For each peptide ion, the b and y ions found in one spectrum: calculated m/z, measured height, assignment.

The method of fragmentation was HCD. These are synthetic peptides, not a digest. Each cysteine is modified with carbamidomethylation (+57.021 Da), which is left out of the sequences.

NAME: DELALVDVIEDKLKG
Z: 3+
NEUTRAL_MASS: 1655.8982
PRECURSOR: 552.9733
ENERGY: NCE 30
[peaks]
245.077:10000 b2+
650.380:3923 y12++
1016.562:3584 y9+
558.319:3110 y10++
614.861:2917 y11++
802.467:2834 y7+
706.922:2267 y13++
358.161:2225 b3+
689.383:2075 y6+
1115.631:1412 y10+
508.785:1300 y9++
429.198:1129 b4+
204.134:1086 y2+
901.535:1080 y8+
560.340:910 y5+
445.313:856 y4+
451.271:511 y8++
401.737:337 y7++
317.218:268 y3+
542.282:256 b5+
1228.715:208 y11+
641.350:202 b6+
855.446:151 b8+
756.377:102 b7+
//

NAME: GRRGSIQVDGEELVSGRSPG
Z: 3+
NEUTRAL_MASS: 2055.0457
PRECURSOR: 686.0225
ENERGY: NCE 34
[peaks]
485.265:10000 b9++
1087.538:3064 y11+
659.347:2437 y7+
560.279:2286 y6+
173.092:2158 y2+
642.818:2097 b12++
578.297:1400 b11++
378.217:1344 b7++
772.431:1335 y8+
901.474:1205 y9+
699.360:1145 b13++
748.894:1047 b14++
1202.565:768 y12+
473.247:688 y5+
314.188:488 b6++
1030.516:473 y10+
260.124:469 y3+
513.776:406 b10++
969.522:386 b9+
427.751:329 b8++
330.177:303 y7++
257.646:271 b5++
921.969:247 y18++
627.369:244 b6+
820.921:228 b16++
185.619:208 b3++
//

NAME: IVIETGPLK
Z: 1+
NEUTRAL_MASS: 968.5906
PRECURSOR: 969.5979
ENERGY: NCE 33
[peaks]
515.319:10000 y5+
414.271:9531 y4+
357.250:6431 y3+
644.361:4753 y6+
757.445:3931 y7+
213.160:3591 b2+
147.113:1373 y1+
455.286:1191 b4+
326.244:1089 b3+
260.197:697 y2+
613.356:658 b6+
856.514:577 y8+
710.408:506 b7+
556.334:338 b5+
//

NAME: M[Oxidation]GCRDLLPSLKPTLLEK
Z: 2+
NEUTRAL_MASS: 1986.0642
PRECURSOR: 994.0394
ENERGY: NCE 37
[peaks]
700.424:10000 y6+
862.391:7734 b7+
1159.560:4924 b10+
389.239:3491 y3+
1287.655:2761 b11+
147.113:2457 y1+
276.155:2440 y2+
1046.476:2103 b9+
502.324:2042 y4+
1125.688:1981 y10+
636.223:1840 b5+
749.307:1522 b6+
603.371:1414 y5+
828.519:1293 y7+
692.857:848 b12++
//

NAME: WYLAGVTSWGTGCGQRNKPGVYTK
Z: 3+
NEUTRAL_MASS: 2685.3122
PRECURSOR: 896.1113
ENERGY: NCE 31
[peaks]
350.150:10000 b2+
1112.550:8965 y21++
1169.092:8145 y22++
1077.031:7642 y20++
998.987:6934 y18++
664.366:3984 y6+
463.234:3254 b3+
1048.521:2499 y19++
811.907:2435 y15++
948.463:2347 y17++
904.947:2142 y16++
1250.624:1813 y23++
411.224:1559 y3+
690.361:649 b6+
732.872:641 y13++
147.113:605 y1+
248.160:546 y2+
1622.807:536 y15+
534.271:451 b4+
1464.738:435 y13+
783.396:402 y14++
591.293:331 b5+
//

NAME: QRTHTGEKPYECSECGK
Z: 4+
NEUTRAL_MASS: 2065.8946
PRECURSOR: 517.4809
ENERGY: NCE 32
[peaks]
580.240:10000 y5+
740.270:9810 y6+
523.274:7695 b4+
722.298:7134 y12++
772.821:6309 y13++
364.165:5068 y3+
262.140:5034 b4++
869.313:4421 y7+
1129.429:3945 y9+
312.664:3435 b5++
204.134:3311 y2+
493.208:3096 y4+
370.639:2615 y6++
443.218:2266 b11+++
496.561:2220 b12+++
147.113:2075 y1+
664.323:2051 b11++
629.266:1962 y10++
515.550:1846 y13+++
565.218:1815 y9++
525.572:1747 b13+++
568.586:1652 b14+++
744.338:1465 b12++
646.953:1208 y16+++
405.696:1066 b7++
285.167:1055 b2+
//

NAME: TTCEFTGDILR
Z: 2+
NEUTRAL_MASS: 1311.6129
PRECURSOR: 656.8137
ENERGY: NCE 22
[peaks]
555.766:10000 y9++
821.452:4211 y7+
674.383:4023 y6+
1110.525:3350 y9+
573.336:2844 y5+
950.494:2695 y8+
203.103:2483 b2+
492.176:1450 b4+
606.290:1343 y10++
401.287:579 y3+
288.203:559 y2+
363.133:556 b3+
740.292:411 b6+
516.314:381 y4+
175.119:331 y1+
1025.424:197 b9+
912.340:177 b8+
1138.509:145 b10+
1211.573:69 y10+
797.313:66 b7+
//

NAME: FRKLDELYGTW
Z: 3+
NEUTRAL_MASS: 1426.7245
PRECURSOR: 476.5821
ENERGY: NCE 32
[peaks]
205.097:10000 y1+
789.425:3794 b6+
902.509:3765 b7+
660.383:3135 b5+
451.758:2260 b7++
330.695:1632 b5++
533.290:1622 b8++
306.145:1416 y2+
304.177:1047 b2+
1065.573:949 b8+
395.216:902 b6++
432.272:784 b3+
561.801:671 b9++
1122.594:619 b9+
545.356:525 b4+
273.182:327 b4++
//

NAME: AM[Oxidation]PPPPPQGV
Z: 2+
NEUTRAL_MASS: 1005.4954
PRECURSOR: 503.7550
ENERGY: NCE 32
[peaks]
594.325:10000 y6+
510.238:8457 b5+
497.272:7827 y5+
219.080:5938 b2+
413.185:5503 b4+
175.108:4136 y2+
788.430:3801 y8+
607.291:3604 b6+
400.219:3240 y4+
691.377:2812 y7+
118.086:1716 y1+
303.166:666 y3+
316.133:587 b3+
889.424:315 b9+
704.344:282 b7+
//

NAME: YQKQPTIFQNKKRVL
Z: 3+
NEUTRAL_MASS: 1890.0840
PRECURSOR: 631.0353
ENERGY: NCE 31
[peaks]
672.411:10000 y11++
800.488:6045 y13++
292.129:2668 b2+
548.283:1639 b4+
736.441:1029 y12++
1032.631:884 y8+
757.504:718 y6+
1343.816:670 y11+
387.271:503 y3+
132.102:501 y1+
643.461:477 y5+
//

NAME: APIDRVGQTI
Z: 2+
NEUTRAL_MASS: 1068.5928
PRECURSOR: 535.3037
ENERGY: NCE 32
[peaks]
901.510:10000 y8+
788.426:7524 y7+
499.785:7095 y9++
233.150:4214 y2+
837.458:3945 b8+
169.097:3323 b2+
998.563:1832 y9+
132.102:1790 y1+
673.399:1263 y6+
553.309:972 b5+
938.505:932 b9+
709.399:812 b7+
419.233:797 b8++
652.378:740 b6+
469.756:476 b9++
282.181:287 b3+
397.208:222 b4+
361.208:176 y3+
517.298:165 y5+
451.259:84 y8++
//

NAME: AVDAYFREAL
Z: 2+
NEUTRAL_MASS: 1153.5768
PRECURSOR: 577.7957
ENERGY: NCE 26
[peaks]
984.479:10000 y8+
171.113:4275 b2+
798.414:4216 y6+
635.351:3821 y5+
286.140:3523 b3+
869.452:2590 y7+
357.177:1558 b4+
488.283:1080 y4+
132.102:707 y1+
1023.489:657 b9+
952.452:589 b8+
476.730:369 b8++
520.240:361 b5+
203.139:343 y2+
399.711:340 y6++
823.410:276 b7+
667.309:264 b6+
512.248:208 b9++
542.277:135 y9++
492.743:116 y8++
1083.547:112 y9+
412.208:55 b7++
332.182:52 y3+
435.229:44 y7++
//

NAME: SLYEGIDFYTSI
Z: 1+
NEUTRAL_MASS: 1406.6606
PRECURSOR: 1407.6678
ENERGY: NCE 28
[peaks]
550.251:10000 b5+
925.430:8687 b8+
778.362:8008 b7+
1088.494:5635 b9+
1189.541:5439 b10+
//